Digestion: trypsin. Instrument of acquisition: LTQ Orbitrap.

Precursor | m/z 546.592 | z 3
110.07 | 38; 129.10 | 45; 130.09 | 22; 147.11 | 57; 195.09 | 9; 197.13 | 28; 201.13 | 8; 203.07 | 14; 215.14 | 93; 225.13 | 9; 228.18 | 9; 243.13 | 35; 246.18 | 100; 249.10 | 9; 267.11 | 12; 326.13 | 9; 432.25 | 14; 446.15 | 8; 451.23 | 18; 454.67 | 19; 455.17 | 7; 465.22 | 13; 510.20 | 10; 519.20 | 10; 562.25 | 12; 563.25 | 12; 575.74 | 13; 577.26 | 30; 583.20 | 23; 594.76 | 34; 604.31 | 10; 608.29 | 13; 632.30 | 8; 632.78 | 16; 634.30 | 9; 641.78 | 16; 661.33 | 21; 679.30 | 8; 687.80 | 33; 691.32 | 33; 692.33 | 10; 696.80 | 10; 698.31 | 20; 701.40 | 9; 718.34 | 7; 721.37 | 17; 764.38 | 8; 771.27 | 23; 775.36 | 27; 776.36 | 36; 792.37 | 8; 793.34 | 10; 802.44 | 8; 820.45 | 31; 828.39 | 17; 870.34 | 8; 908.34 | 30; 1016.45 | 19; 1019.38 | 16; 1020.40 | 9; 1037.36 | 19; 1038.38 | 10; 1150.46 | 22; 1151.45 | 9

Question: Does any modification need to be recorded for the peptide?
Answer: Negative.

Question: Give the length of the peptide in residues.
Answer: Number of residues: 15.

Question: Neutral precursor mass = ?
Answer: The calculation (m/z − 1.00728) × 3 returns 1636.754 Da.

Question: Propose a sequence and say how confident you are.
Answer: ELIEHGMHGSDADVK
Confidence in the match: 0.99

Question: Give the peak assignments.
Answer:
ion	m/z
immonium H	110.07
y1-18	129.10
y1-17	130.09
y1	147.11
int HG	195.09
int SD	203.07
a2	215.14
b2	243.13
y2	246.18
int EH-18	249.10
int EH	267.11
int HGM	326.13
y4	432.25
b8-18^2	465.22
y11^2	577.26
b11-18^2	594.76
b5-18	604.31
y12-18^2	632.78
y6	634.30
y12^2	641.78
b6-18	661.33
b13-18^2	687.80
y7	691.32
b13^2	696.80
y13^2	698.31
b7-18	792.37
y8	828.39
y10	1016.45

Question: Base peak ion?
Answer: The peak at m/z 246.18 is y2: the last 2 residues (VK), charge 1+.

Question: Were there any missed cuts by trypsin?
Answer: Missed cleavages: none.

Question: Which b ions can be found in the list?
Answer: b2 and b13.

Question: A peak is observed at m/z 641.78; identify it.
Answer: m/z 641.78 is assigned as y12^2, that is, the last 12 residues (EHGMHGSDADVK), charge 2+.